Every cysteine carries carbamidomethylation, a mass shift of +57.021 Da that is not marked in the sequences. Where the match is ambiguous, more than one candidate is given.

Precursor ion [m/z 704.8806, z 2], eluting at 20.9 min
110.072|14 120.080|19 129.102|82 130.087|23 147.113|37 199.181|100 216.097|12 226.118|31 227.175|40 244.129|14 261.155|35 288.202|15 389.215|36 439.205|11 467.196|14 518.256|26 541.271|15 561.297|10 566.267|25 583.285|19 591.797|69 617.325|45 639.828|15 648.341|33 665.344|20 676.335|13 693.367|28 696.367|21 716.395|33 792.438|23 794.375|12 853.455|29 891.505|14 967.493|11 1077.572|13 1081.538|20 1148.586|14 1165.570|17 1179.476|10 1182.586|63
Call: IITNNHVVEGANK
Confidence in the match: firm
Next best: none close
Mods: none; Share of listed intensity explained: 83%; Cleavages seen: 12 of 12; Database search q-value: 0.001; Specificity: one end was not made by the enzyme; Residues whose order the peaks leave open: none
Matched peaks:
110.072|14[H immonium] 120.080|19[?] 129.102|82[y1-H2O] 130.087|23[y1-NH3] 147.113|37[y1] 199.181|100[a2] 216.097|12[internal TN] 226.118|31[?] 227.175|40[b2] 244.129|14[y2-NH3] 261.155|35[y2] 288.202|15[?] 389.215|36[y4] 439.205|11[?] 467.196|14[?] 518.256|26[y5] 541.271|15[y10²⁺] 561.297|10[?] 566.267|25[?] 583.285|19[y11-NH3²⁺] 591.797|69[y11²⁺] 617.325|45[y6] 639.828|15[y12-NH3²⁺] 648.341|33[y12²⁺] 665.344|20[?] 676.335|13[b6-NH3] 693.367|28[b6] 696.367|21[prec-NH3²⁺] 716.395|33[y7] 792.438|23[b7] 794.375|12[?] 853.455|29[y8] 891.505|14[b8] 967.493|11[y9] 1077.572|13[b10] 1081.538|20[y10] 1148.586|14[?] 1165.570|17[y11-NH3] 1179.476|10[?] 1182.586|63[y11]

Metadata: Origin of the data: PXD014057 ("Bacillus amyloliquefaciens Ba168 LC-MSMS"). The origin of the sample is Bacillus amyloliquefaciens. Conditions of this sample: strain: Ba168 (CGMCC 6462); material: culture supernatant proteins; medium: inorganic nitrogen medium (glucose, ammonium sulfate); time: 72 h; extract: ammonium sulfate precipitate, tryptic digest. Digested with trypsin. The measurements were made on Q Exactive.